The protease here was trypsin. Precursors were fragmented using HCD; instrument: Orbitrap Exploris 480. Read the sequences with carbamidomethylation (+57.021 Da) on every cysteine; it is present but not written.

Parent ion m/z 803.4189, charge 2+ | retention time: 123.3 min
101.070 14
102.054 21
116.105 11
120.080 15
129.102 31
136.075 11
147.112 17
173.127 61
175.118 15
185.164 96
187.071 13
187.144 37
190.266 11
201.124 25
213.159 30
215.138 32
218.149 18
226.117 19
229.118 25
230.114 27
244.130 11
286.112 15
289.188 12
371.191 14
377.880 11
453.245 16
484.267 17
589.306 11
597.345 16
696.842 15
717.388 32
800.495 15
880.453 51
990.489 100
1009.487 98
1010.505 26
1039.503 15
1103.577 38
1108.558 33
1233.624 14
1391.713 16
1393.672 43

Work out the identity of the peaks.
imm. Q (101.070); imm. E (102.054); y1-H2O+ (129.102); imm. Y (136.075); y1+ (147.112); a2+ (185.164); y2-NH3+ (201.124); b2+ (213.159); y2+ (218.149); TAA-H2O internal (226.117); VE internal (229.118); QT internal (230.114); TAA internal (244.130); GNN internal (286.112); y3+ (289.188); b6+ (597.345); y7+ (717.388); y8+ (880.453); y9+ (1009.487); y10+ (1108.558); y13+ (1393.672)

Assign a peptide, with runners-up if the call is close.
{"IVGNNVEYQQTAAAK": 0.99}